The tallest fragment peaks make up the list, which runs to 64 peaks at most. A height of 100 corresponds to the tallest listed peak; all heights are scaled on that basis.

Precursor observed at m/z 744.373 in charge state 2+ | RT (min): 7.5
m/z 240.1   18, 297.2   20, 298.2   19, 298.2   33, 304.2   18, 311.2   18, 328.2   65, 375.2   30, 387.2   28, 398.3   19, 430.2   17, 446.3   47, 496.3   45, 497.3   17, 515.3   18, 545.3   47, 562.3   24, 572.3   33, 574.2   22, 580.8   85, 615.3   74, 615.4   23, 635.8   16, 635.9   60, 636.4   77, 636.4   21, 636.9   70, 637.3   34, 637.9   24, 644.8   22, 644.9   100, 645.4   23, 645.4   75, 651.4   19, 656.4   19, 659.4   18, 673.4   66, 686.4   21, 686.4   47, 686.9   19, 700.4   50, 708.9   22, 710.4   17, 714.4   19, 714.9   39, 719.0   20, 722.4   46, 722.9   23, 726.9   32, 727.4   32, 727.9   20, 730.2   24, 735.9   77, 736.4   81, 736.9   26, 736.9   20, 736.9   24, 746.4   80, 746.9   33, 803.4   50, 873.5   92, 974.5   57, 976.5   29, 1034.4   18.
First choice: AQQK[Carboxymethyl]TAEQVAAER - leaning
Precursor neutral mass: 1486.731 Da
Ions assigned:
y2: 304.2
b3-17: 311.2
b3: 328.2
y3: 375.2
y4: 446.3
b4-18: 496.3
y5: 545.3
y10(2+): 580.8
b5: 615.3
y11(2+): 644.9
y6-17: 656.4
y6: 673.4
b6: 686.4
y12(2+): 708.9
y8: 873.5
y9: 974.5

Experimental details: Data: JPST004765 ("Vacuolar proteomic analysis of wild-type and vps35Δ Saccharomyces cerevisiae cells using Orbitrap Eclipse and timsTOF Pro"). The sample comes from Saccharomyces cerevisiae. The proteins had been digested by trypsin. Fragment m/z values are accurate only to about 0.5.